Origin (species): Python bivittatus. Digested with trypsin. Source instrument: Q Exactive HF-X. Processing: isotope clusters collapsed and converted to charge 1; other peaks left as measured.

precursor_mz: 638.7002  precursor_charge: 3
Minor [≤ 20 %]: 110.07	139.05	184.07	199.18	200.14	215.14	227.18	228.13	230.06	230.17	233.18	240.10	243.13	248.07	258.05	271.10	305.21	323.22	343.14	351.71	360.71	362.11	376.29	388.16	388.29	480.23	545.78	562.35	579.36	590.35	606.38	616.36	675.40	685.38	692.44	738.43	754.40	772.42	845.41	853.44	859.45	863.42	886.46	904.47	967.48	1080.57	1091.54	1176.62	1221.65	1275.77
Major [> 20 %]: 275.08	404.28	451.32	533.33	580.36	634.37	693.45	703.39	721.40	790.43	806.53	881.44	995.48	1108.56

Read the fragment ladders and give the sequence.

The precursor appears at m/z 638.7002 with charge 3+; its neutral mass is 1913.079 Da.

y fragments, read from the C-terminus, starting with one water and one proton (19.018):
y1 451.32: +432.30 = K(+304.21)
y2 580.36: +129.04 = E
y3 693.45: +113.09 = L/I
y4 806.53: +113.08 = L/I
From the end of the y ladder to the whole peptide (MH+): 1107.56 = residues not identified by this step

From the N-terminus, the b series, with one proton (1.007) as its origin:
b1 404.28: +403.27 = V with the terminal +304.21
b2 533.33: +129.05 = E
b3 634.37: +101.04 = T
b4 721.40: +87.03 = S
b5 881.44: +160.04 = C(+57.02)
b6 995.48: +114.04 = N
b7 1108.56: +113.08 = L/I
b8 1221.65: +113.09 = L/I
The gap from the last b ion to the whole peptide (MH+, less water) is 674.43, which corresponds to residues not identified by this step

(+304.21)-VETSC(+57.02)NLIIEK(+304.21) is the matched peptide, and its calculated mass is 1913.079 Da. Telling L from I takes more than these masses.

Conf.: very high, 99%
Peak identities:
mz,ion
451.32,y1
580.36,y2
693.45,y3
806.53,y4
404.28,b1
533.33,b2
634.37,b3
721.40,b4
881.44,b5
995.48,b6
1108.56,b7
1221.65,b8
562.35,y2-H2O
616.36,b3-H2O
703.39,b4-H2O
863.42,b5-H2O
1091.54,b7-NH3
376.29,a1
606.38,a3
853.44,a5
967.48,a6
1080.57,a7
199.18,internal LI-CO
200.14,internal NL-CO
215.14,internal IE-CO
227.18,internal LI
228.13,internal NL
230.06,internal SC(+57.02)-H2O
243.13,internal IE
248.07,internal SC(+57.02)
275.08,internal C(+57.02)N
362.11,internal SC(+57.02)N
388.16,internal C(+57.02)NL
305.21,tag ion